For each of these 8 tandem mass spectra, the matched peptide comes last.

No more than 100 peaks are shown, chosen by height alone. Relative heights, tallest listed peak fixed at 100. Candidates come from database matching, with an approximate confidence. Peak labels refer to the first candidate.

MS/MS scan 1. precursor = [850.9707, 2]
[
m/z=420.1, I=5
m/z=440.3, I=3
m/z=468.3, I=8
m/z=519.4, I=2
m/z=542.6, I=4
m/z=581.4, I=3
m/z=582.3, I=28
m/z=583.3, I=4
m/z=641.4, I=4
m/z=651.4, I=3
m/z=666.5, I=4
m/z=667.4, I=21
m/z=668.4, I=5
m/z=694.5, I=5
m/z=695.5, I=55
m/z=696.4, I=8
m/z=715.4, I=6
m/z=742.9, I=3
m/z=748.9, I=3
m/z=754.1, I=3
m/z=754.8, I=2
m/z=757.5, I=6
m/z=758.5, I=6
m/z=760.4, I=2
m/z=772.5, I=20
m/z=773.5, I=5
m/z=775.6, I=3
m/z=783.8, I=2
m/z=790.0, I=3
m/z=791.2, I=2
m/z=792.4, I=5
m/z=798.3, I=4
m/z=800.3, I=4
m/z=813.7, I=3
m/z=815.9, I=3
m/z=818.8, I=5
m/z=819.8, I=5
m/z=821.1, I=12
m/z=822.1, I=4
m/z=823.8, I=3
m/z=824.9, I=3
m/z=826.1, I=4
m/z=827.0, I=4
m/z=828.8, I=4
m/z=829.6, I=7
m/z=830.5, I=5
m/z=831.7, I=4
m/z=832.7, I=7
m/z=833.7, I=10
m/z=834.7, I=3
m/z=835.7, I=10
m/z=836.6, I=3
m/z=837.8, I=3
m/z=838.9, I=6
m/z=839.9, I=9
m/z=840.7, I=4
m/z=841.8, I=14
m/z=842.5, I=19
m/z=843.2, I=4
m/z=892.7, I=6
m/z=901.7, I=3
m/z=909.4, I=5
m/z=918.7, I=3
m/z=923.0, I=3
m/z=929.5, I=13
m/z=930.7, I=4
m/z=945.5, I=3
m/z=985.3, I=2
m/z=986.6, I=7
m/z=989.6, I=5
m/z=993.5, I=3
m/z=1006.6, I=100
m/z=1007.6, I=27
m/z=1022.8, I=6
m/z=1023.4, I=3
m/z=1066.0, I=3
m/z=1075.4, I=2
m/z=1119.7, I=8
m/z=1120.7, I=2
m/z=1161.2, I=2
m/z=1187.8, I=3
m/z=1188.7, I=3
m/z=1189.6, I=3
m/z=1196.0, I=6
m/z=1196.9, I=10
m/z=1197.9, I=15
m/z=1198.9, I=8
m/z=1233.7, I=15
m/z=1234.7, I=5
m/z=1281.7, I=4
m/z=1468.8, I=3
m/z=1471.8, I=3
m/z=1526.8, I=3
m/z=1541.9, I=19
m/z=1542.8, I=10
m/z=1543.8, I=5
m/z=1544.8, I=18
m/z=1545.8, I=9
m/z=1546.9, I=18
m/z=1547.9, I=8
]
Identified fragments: 519.4 (y5+), 715.4 (y7+), 772.5 (y8+), 1006.6 (y10+), 1119.7 (y11+), 1233.7 (y12+), 468.3 (b1+), 582.3 (b2+), 695.5 (b3+), 792.4 (b4+), 929.5 (b5+), 986.6 (b6+), 1281.7 (b9+), 1526.8 (b12+), 989.6 (y10-NH3+), 440.3 (a1+), 667.4 (a3+), 841.8 (precursor-H2O++), 583.3 (b2+ 13C), 696.4 (b3+ 13C), 773.5 (y8+ 13C), 930.7 (b5+ 13C), 1007.6 (y10+ 13C), 1120.7 (y11+ 13C), 1234.7 (y12+ 13C)
Likeliest peptide: [TMTpro]-YNIPHGPVVGSTR (99%)
Elemental formula: C70[13C]7H122N20[15N]2O21
Theoretical neutral mass: 1699.9330 Da
Bond coverage: 9 of 12
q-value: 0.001
Protein match: Emerin (EMD, P50402)
Residues whose order the peaks leave open: P7-V8, G10-T12

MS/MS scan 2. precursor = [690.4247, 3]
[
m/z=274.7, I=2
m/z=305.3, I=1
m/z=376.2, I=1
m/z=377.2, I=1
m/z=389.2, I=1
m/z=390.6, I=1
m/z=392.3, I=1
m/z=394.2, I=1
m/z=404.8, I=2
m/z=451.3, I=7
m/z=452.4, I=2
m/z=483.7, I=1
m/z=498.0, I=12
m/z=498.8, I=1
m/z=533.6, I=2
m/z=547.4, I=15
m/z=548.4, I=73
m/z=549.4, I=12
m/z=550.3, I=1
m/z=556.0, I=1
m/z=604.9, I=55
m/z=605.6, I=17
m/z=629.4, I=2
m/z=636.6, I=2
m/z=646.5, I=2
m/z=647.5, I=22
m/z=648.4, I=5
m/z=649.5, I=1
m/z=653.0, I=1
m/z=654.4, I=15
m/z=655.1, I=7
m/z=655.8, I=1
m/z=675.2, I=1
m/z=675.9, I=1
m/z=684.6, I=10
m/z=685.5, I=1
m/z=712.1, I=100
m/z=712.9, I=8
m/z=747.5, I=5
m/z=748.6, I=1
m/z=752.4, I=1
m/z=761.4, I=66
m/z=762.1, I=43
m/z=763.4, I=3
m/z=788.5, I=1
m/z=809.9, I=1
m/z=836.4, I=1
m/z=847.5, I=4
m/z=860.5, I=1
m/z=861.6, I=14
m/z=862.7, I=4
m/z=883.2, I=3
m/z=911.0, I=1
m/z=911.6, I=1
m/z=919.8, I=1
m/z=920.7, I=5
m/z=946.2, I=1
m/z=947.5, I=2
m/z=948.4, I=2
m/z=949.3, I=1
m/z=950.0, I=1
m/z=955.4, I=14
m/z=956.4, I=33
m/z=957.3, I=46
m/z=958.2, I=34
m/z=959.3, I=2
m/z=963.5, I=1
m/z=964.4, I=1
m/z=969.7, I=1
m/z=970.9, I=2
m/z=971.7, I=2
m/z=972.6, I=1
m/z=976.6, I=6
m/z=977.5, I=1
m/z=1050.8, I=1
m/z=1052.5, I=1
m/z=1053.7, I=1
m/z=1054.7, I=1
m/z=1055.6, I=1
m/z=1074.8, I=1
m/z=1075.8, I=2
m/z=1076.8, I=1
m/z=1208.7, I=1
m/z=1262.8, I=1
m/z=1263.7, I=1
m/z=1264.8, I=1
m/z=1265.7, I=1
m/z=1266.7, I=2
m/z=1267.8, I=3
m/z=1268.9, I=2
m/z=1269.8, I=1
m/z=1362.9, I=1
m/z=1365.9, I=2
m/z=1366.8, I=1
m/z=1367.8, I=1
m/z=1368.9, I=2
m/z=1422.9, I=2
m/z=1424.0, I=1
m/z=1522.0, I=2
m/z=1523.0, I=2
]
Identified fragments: 451.3 (y1+), 548.4 (y2+), 647.5 (y3+), 861.6 (y5+), 498.0 (b4++), 547.4 (b5++), 604.9 (b6++), 654.4 (b7++), 1422.9 (b8+), 712.1 (b8++), 1522.0 (b9+), 761.4 (b9++), 684.6 (precursor-H2O+++), 452.4 (y1+ 13C), 549.4 (y2+ 13C), 648.4 (y3+ 13C), 862.7 (y5+ 13C), 1424.0 (b8+ 13C), 1523.0 (b9+ 13C)
Likeliest peptide: [TMTpro]-AK[TMTpro]GEVDVDVPK[TMTpro] (99%)
Elemental formula: C74[13C]21H160N16[15N]6O27
Theoretical neutral mass: 2068.2350 Da
Bond coverage: 7 of 10
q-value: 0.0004
Protein match: Neuroblast differentiation-associated protein AHNAK (AHNAK, Q09666)
Residues whose order the peaks leave open: A1-E4

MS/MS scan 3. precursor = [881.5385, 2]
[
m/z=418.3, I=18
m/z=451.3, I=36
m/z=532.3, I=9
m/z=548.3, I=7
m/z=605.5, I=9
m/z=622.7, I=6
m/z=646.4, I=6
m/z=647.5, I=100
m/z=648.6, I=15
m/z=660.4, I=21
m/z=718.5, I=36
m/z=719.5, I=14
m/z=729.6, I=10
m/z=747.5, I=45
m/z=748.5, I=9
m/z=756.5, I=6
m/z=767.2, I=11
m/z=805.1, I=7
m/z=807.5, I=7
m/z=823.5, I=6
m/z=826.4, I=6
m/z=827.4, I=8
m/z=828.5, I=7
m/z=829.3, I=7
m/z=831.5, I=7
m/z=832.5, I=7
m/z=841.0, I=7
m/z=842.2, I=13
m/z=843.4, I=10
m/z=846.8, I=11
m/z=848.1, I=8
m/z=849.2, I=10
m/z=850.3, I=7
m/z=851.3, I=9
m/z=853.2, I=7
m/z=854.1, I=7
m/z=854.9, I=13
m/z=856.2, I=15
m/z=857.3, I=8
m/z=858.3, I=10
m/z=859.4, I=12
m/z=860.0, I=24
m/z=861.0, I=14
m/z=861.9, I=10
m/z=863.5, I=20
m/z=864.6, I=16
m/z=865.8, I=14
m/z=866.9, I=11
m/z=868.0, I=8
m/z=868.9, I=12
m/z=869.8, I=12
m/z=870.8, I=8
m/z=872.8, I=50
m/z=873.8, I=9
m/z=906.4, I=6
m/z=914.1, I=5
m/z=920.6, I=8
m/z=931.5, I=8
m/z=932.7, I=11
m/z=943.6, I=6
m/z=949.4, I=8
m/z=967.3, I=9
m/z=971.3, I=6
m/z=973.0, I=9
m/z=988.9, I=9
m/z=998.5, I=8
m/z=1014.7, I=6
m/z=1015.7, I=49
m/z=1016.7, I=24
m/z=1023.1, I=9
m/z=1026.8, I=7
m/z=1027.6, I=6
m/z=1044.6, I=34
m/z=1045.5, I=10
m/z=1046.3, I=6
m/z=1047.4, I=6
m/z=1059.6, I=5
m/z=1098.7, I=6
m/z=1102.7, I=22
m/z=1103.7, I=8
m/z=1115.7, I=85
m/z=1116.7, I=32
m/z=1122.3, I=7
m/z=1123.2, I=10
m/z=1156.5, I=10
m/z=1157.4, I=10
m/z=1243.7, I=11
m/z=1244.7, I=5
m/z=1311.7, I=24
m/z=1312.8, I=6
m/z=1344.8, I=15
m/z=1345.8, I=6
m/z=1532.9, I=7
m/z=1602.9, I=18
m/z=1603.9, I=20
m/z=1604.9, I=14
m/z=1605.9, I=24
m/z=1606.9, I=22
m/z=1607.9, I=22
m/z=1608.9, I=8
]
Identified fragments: 451.3 (y1+), 647.5 (y3+), 718.5 (y4+), 831.5 (y5+), 1015.7 (y7+), 1102.7 (y8+), 1344.8 (y10+), 418.3 (b1+), 532.3 (b2+), 660.4 (b3+), 747.5 (b4+), 931.5 (b6+), 1044.6 (b7+), 1115.7 (b8+), 1311.7 (b10+), 826.4 (b5-H2O+), 827.4 (b5-NH3+), 1098.7 (b8-NH3+), 872.8 (precursor-H2O++), 648.6 (y3+ 13C), 748.5 (b4+ 13C), 1016.7 (y7+ 13C), 1045.5 (b7+ 13C), 1103.7 (y8+ 13C), 1116.7 (b8+ 13C), 1312.8 (b10+ 13C), 1345.8 (y10+ 13C)
Likeliest peptide: [TMTpro]-LNQSPSLAPVK[TMTpro] (99%)
Elemental formula: C67[13C]14H138N16[15N]4O22
Theoretical neutral mass: 1761.0646 Da
Bond coverage: 8 of 10
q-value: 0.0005
Protein match: Activity-dependent neuroprotector homeobox protein (ADNP, Q9H2P0)
Residues whose order the peaks leave open: P5-S6, P9-V10

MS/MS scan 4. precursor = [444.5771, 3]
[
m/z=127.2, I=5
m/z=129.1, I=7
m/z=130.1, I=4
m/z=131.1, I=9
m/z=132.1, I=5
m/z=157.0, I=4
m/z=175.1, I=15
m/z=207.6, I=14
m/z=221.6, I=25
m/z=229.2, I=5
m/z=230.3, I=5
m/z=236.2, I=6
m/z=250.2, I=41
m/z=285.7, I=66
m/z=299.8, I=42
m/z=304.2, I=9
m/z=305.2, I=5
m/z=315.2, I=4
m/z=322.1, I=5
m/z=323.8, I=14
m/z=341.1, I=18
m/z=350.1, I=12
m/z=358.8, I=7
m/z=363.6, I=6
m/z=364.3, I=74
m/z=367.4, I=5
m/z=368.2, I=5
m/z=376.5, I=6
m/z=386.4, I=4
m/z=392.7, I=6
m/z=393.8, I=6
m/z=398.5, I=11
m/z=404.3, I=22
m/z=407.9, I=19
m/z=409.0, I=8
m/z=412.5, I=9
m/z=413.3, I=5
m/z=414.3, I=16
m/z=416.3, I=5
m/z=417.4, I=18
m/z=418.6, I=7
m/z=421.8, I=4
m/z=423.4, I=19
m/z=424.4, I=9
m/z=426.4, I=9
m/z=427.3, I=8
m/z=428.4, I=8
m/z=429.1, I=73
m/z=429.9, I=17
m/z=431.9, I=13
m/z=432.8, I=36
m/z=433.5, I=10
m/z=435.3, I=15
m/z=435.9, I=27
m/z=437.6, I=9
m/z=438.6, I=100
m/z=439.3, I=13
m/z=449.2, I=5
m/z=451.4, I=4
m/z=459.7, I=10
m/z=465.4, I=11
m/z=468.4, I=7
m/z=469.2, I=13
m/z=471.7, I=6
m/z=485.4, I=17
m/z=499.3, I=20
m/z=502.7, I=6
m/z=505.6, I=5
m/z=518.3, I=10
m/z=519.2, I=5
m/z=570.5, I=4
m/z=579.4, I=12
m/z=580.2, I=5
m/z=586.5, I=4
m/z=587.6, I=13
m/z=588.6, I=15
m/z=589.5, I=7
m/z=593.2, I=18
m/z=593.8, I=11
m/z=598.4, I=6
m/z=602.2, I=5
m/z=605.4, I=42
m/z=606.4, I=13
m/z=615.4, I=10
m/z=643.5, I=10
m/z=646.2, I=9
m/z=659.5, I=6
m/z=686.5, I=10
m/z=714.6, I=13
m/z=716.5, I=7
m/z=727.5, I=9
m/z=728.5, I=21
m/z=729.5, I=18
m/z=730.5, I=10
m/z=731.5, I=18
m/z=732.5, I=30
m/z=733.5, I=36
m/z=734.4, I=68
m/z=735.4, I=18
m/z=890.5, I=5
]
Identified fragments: 175.1 (y1+), 304.2 (y2+), 518.3 (y4+), 605.4 (y5+), 734.4 (y6+), 890.5 (y8+), 499.3 (b2+), 250.2 (b2++), 598.4 (b3+), 299.8 (b3++), 727.5 (b4+), 364.3 (b4++), 407.9 (b5++), 579.4 (b8++), 414.3 (a1+), 417.4 (y3+ or y7++), 438.6 (precursor-H2O+++), 606.4 (y5+ 13C), 735.4 (y6+ 13C)
Likeliest peptide: [TMTpro]-HGVESTLER (99%)
Elemental formula: C50[13C]7H95N15[15N]2O19
Theoretical neutral mass: 1330.7166 Da
Bond coverage: 7 of 8
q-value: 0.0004
Protein match: Eukaryotic translation initiation factor 4 gamma 1 (EIF4G1, Q04637)
Residues whose order the peaks leave open: T6-L7

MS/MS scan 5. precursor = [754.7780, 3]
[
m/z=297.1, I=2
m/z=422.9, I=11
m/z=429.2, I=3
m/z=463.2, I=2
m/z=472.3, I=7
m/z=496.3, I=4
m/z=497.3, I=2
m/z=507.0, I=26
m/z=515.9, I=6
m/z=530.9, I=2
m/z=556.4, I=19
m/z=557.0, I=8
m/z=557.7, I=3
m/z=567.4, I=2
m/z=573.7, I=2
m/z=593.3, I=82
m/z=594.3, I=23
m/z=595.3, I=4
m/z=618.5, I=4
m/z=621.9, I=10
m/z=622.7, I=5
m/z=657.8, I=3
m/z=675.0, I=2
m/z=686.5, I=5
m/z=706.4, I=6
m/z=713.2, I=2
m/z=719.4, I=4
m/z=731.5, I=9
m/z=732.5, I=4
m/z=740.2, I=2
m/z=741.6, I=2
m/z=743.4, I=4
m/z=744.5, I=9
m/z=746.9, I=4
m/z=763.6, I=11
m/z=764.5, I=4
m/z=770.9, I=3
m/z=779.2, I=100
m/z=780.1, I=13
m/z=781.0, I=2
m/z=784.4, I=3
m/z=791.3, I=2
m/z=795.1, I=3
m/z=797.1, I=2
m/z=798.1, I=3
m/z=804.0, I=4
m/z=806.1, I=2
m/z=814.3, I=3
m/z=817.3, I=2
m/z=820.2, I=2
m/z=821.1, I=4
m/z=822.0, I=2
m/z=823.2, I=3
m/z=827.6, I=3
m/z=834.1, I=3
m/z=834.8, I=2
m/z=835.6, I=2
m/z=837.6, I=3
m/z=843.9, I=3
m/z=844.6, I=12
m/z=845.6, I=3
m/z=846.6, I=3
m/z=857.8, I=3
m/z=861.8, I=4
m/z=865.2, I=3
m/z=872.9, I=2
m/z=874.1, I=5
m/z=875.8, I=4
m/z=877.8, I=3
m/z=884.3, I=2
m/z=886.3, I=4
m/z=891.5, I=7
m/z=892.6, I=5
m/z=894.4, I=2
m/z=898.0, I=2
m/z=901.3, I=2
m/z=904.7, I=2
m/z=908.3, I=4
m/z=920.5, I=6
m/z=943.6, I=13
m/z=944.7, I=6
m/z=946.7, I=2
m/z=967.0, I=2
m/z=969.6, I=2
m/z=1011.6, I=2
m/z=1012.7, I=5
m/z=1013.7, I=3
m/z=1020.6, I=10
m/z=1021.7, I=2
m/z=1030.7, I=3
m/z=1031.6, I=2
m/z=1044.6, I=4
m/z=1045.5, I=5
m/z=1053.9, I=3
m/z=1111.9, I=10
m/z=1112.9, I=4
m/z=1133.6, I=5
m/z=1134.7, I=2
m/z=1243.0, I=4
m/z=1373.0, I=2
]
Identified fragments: 496.3 (y4+), 593.3 (y5+), 706.4 (y6+), 763.6 (y7+), 891.5 (y8+), 1020.6 (y9+), 1133.6 (y10+), 618.5 (b3+), 731.5 (b4+), 844.6 (b5+), 422.9 (b5++), 943.6 (b6+), 1030.7 (b7+), 1243.0 (b9+), 621.9 (b9++), 779.2 (b12++), 1111.9 (b8-H2O+), 594.3 (y5+ 13C), 732.5 (b4+ 13C), 764.5 (y7+ 13C), 845.6 (b5+ 13C), 892.6 (y8+ 13C), 944.7 (b6+ 13C), 1021.7 (y9+ 13C), 1112.9 (b8-H2O+ 13C), 1134.7 (y10+ 13C)
Likeliest peptide: [TMTpro]-LAELLVSVLEQGLPPSHR (99%)
Elemental formula: C96[13C]7H173N25[15N]2O29
Theoretical neutral mass: 2261.3068 Da
Bond coverage: 12 of 17
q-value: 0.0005
Protein match: Chaperone Ric-8A (RIC8A, Q9NPQ8)
Residues whose order the peaks leave open: L1-E3, P15-R18

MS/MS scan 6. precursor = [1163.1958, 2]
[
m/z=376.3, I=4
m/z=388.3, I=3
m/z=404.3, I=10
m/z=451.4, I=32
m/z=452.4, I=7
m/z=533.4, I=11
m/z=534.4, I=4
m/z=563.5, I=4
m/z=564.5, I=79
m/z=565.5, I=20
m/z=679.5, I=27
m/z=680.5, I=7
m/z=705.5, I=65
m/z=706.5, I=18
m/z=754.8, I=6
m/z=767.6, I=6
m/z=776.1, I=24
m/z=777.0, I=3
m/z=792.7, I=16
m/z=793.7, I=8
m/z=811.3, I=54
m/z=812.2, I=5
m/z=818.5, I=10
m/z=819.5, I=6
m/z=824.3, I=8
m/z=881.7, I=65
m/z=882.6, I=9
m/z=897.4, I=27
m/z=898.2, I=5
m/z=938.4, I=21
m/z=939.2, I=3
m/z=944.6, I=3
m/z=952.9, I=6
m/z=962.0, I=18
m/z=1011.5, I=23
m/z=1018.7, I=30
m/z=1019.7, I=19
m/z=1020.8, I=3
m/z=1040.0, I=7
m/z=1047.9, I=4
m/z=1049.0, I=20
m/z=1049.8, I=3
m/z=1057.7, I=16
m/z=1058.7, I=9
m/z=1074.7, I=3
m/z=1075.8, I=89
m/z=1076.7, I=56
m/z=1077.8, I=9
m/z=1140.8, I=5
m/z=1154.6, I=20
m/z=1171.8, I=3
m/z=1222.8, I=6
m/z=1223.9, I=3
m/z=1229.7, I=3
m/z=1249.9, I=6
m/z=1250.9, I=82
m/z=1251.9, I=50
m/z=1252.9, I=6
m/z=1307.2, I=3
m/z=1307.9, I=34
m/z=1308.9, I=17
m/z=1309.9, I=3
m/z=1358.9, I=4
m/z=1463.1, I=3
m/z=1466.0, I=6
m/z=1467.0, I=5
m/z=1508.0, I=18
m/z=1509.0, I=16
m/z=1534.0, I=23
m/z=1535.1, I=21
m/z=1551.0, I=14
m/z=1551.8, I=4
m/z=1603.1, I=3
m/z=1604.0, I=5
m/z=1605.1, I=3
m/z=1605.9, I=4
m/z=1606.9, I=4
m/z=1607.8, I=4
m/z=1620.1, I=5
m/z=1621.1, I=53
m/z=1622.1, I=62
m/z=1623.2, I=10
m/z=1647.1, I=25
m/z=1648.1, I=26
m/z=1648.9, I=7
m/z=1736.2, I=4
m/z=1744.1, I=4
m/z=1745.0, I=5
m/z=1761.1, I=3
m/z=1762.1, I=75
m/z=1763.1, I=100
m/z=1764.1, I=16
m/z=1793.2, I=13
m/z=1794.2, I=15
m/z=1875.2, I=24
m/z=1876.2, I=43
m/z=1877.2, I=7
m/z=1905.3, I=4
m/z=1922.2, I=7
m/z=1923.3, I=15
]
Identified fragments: 451.4 (y1+), 564.5 (y2+), 679.5 (y3+), 792.7 (y4+), 1018.7 (y6+), 1075.8 (y7+), 1508.0 (y8+), 1621.1 (y9+), 811.3 (y9++), 1736.2 (y10+), 1793.2 (y11+), 897.4 (y11++), 1922.2 (y12+), 962.0 (y12++), 404.3 (b1+), 533.4 (b2+), 705.5 (b4+), 818.5 (b5+), 1250.9 (b6+), 1307.9 (b7+), 1534.0 (b9+), 1647.1 (b10+), 824.3 (b10++), 1762.1 (b11+), 881.7 (b11++), 1875.2 (b12+), 938.4 (b12++), 1057.7 (y7-H2O+), 1603.1 (y9-H2O+), 1604.0 (y9-NH3+), 1744.1 (b11-H2O+), 376.3 (a1+), 1222.8 (a6+), 1154.6 (precursor-H2O++), 452.4 (y1+ 13C), 534.4 (b2+ 13C), 565.5 (y2+ 13C), 680.5 (y3+ 13C), 706.5 (b4+ 13C), 793.7 (y4+ 13C), 819.5 (b5+ 13C), 1019.7 (y6+ 13C), 1076.7 (y7+ 13C), 1251.9 (b6+ 13C), 1308.9 (b7+ 13C), 1509.0 (y8+ 13C), 1535.1 (b9+ 13C), 1605.1 (y9-NH3+ 13C), 1622.1 (y9+ 13C), 1648.1 (b10+ 13C), 1763.1 (b11+ 13C), 1794.2 (y11+ 13C)
Likeliest peptide: [TMTpro]-VEGDLK[TMTpro]GPEIDIK[TMTpro] (99%)
Elemental formula: C86[13C]21H180N18[15N]6O31
Theoretical neutral mass: 2324.3773 Da
Bond coverage: 11 of 12
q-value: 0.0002
Protein match: Neuroblast differentiation-associated protein AHNAK (AHNAK, Q09666)
Residues whose order the peaks leave open: P8-E9

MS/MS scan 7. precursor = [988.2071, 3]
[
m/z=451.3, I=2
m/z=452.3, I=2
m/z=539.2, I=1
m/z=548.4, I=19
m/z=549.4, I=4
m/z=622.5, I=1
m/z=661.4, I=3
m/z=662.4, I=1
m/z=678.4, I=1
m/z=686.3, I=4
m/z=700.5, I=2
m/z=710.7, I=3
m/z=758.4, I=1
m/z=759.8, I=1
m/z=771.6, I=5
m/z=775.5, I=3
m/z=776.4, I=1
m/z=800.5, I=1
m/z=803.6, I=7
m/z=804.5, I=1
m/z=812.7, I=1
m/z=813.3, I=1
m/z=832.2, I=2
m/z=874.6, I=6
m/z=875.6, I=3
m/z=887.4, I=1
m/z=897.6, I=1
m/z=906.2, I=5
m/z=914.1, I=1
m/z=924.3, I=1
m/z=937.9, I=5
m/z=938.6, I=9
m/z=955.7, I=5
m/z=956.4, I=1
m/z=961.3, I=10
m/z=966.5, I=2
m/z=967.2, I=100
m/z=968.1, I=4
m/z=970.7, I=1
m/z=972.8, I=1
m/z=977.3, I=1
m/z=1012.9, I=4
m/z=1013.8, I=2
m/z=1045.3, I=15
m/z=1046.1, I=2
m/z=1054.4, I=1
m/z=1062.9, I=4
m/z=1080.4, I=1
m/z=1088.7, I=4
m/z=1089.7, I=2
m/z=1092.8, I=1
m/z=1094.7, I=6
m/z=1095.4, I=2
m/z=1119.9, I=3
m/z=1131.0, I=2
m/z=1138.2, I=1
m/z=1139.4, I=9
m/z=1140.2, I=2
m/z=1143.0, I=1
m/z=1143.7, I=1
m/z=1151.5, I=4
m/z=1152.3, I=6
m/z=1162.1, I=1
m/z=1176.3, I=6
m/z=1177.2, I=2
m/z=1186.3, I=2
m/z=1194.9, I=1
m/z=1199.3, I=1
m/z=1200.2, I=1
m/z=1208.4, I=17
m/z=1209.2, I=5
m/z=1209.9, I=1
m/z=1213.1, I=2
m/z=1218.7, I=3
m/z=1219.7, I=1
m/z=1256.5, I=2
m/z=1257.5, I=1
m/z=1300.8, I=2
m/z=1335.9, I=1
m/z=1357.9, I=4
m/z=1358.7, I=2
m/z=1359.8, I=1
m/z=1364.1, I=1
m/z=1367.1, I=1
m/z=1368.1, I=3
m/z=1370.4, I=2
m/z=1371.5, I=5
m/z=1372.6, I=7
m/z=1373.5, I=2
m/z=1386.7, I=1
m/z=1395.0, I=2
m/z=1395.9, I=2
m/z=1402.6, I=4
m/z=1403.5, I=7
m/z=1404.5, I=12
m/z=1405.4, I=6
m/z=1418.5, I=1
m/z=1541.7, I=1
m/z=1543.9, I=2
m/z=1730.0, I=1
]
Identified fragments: 548.4 (y2+), 661.4 (y3+), 775.5 (y4+), 874.6 (y5+), 1088.7 (y7+), 1357.9 (y10+), 1139.4 (y16++), 452.3 (b1+), 686.3 (b3+), 803.6 (b9++), 937.9 (b12++), 1045.3 (b14++), 1094.7 (b15++), 1151.5 (b16++), 1208.4 (b17++), 549.4 (y2+ 13C), 662.4 (y3+ 13C), 776.4 (y4+ 13C), 875.6 (y5+ 13C), 1089.7 (y7+ 13C), 1358.7 (y10+ 13C)
Likeliest peptide: [TMTpro]-FSM[Oxidation]PGFK[TMTpro]GEGPDVDVNLPK[TMTpro] (99%)
Elemental formula: C116[13C]21H215N25[15N]6O38S
Theoretical neutral mass: 2961.6092 Da
Bond coverage: 8 of 18
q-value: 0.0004
Protein match: Neuroblast differentiation-associated protein AHNAK (AHNAK, Q09666)
Residues whose order the peaks leave open: S2-M3, P4-E9, G10-D12, V13-D14, P18-K19

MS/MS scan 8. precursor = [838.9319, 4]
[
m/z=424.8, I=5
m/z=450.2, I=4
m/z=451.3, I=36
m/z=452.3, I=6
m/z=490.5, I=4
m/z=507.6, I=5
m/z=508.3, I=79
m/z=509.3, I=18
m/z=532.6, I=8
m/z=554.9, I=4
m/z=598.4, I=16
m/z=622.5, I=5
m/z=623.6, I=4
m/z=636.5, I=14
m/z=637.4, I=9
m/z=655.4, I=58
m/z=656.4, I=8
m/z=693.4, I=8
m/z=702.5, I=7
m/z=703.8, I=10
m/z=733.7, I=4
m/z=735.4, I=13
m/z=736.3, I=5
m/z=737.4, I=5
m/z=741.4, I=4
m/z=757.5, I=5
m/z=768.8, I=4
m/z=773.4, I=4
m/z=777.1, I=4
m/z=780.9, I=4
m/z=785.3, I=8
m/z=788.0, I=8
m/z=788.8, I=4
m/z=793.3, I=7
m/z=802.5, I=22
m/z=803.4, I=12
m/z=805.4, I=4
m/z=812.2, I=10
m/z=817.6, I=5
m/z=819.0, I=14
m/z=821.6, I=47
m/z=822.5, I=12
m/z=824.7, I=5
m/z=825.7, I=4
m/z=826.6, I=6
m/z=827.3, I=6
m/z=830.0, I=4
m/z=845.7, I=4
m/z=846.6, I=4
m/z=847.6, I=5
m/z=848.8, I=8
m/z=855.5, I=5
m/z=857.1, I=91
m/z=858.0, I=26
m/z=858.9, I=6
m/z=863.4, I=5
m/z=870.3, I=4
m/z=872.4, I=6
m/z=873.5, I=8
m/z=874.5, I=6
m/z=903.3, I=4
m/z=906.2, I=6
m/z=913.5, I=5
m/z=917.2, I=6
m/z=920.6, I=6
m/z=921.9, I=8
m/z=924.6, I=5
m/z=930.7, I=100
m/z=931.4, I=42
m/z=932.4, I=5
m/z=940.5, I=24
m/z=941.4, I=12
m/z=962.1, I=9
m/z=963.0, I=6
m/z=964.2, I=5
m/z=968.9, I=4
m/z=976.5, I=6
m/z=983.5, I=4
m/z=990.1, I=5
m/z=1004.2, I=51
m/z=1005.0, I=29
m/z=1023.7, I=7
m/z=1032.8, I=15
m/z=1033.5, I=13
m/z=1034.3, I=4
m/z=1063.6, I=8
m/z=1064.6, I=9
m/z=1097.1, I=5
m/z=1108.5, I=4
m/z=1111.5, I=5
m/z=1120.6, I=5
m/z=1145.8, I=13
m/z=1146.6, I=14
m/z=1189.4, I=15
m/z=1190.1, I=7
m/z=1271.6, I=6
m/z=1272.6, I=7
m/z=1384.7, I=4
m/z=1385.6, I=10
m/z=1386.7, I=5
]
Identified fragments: 451.3 (y1+), 598.4 (y2+), 855.5 (y4+), 983.5 (y5+), 1097.1 (y15++), 1145.8 (y16++), 1189.4 (y17++), 622.5 (b3+), 735.4 (b4+), 976.5 (b6+), 1063.6 (b7+ or b16++), 452.3 (y1+ 13C), 736.3 (b4+ 13C)
Likeliest peptide: [TMTpro]-VSMILQSPAFC[Carbamidomethyl]EELESMIQEQFK[TMTpro] (90%)
Elemental formula: C136[13C]14H240N30[15N]4O45S3
Theoretical neutral mass: 3351.7050 Da
Bond coverage: 9 of 22
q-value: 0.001
Protein match: Alpha-adducin (ADD1, P35611)
Residues whose order the peaks leave open: V1-M3, L5-Q6, A9-I18, E20-Q21

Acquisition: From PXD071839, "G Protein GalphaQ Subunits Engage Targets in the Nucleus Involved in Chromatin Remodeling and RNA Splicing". The sample originates from Homo sapiens. Proximity labeling screen to identify signaling partners of the G protein alpha subunit Galphaq in HEK293A cells using TurboID fused to wild-type or constitutively active (Q209L) Galphaq, with a plasma membrane-targeted TurboID-CaaX as a non-specific control, each in triplicate. Biotinylated proteins were captured by streptavidin and quantified by TMT10plex multiplexed LC-MS/MS. Conditions of this sample: strain: HEK293A; material: cells; extract: streptavidin pulldown of biotinylated proteins; multiplexed conditions: Galphaq(Q209L)-TurboID, Galphaq(wild type)-TurboID, TurboID-CaaX control. Digestion: trypsin. Fragmentation: CID; instrument: Orbitrap Fusion. Low-resolution MS/MS; allow 0.5 m/z on fragment masses.